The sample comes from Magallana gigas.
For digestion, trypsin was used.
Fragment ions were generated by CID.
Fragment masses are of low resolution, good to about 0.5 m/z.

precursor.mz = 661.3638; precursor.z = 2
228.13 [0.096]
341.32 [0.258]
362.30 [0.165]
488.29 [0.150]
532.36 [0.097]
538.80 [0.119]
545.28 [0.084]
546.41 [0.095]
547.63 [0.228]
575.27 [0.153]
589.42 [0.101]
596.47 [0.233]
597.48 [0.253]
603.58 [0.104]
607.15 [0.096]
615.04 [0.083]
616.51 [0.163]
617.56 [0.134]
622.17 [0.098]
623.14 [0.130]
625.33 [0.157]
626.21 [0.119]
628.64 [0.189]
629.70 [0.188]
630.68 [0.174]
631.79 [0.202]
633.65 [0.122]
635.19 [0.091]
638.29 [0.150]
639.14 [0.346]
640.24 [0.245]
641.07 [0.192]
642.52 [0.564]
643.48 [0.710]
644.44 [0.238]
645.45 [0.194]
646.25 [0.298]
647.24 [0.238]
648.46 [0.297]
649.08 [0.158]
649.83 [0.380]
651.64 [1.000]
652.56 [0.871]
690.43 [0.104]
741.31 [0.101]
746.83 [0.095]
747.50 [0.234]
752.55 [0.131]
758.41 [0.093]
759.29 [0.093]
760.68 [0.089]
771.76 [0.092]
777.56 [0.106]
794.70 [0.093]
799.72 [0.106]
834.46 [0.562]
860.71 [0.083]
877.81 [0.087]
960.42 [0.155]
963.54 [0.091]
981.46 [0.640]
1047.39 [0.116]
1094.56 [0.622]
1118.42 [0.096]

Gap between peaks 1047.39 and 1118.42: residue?
The gap is 71.03, which matches alanine (A), residue mass 71.04.

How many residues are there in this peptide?
Number of residues: 13.

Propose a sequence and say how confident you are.
NILFSGTNISAGK (prob. 0.99)

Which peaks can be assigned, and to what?
362.30 y4
589.42 y6
690.43 y7
747.50 y8
834.46 y9
981.46 y10
1094.56 y11
228.13 b2
341.32 b3
488.29 b4
575.27 b5
960.42 b9
1047.39 b10
1118.42 b11
963.54 y10-H2O

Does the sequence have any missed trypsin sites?
Zero missed sites.

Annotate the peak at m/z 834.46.
m/z 834.46: y9, the last 9 residues (SGTNISAGK), charge 1+.